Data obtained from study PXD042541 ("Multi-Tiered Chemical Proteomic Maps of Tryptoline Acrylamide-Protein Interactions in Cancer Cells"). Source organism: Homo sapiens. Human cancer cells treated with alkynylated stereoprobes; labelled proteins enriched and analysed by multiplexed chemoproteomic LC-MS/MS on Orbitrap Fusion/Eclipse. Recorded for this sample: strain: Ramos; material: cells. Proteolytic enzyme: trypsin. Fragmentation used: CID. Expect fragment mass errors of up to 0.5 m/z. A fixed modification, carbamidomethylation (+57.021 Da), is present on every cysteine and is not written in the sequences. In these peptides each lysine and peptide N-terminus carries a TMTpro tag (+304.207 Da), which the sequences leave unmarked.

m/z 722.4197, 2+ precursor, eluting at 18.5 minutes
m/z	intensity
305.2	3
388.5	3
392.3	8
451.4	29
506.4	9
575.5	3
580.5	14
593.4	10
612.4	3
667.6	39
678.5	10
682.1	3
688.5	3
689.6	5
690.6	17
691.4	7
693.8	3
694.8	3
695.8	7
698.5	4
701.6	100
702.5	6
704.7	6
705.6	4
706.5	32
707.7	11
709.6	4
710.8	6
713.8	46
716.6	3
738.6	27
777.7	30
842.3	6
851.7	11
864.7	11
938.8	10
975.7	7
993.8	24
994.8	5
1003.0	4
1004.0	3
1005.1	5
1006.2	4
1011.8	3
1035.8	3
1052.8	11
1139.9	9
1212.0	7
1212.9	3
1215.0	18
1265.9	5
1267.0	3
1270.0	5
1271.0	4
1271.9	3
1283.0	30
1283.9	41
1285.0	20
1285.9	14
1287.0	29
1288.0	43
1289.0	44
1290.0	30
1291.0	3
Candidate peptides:
#1 SNSLASEK, 99%
Elemental formula: C49[13C]14H108N12[15N]4O21
Monoisotopic mass: 1442.8226 Da
Mass error: +1.6 ppm
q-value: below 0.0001
Protein match: TBC1 domain family member 4 (TBC1D4, O60343)
Position in protein: 595-602
Annotation: {"b1": 392.3, "y1": 451.4, "b2": 506.4, "b3-H2O": 575.5, "y2": 580.5, "b3": 593.4, "y3": 667.6, "a4": 678.5, "b4-H2O": 688.5, "b4-NH3": 689.6, "b4": 706.5, "b4 isotope": 707.7, "p-H2O^2+": 713.8, "y4": 738.6, "b5": 777.7, "y5": 851.7, "b6": 864.7, "y6": 938.8, "b7-H2O": 975.7, "b7": 993.8, "b7 isotope": 994.8, "y7-NH3": 1035.8, "y7": 1052.8}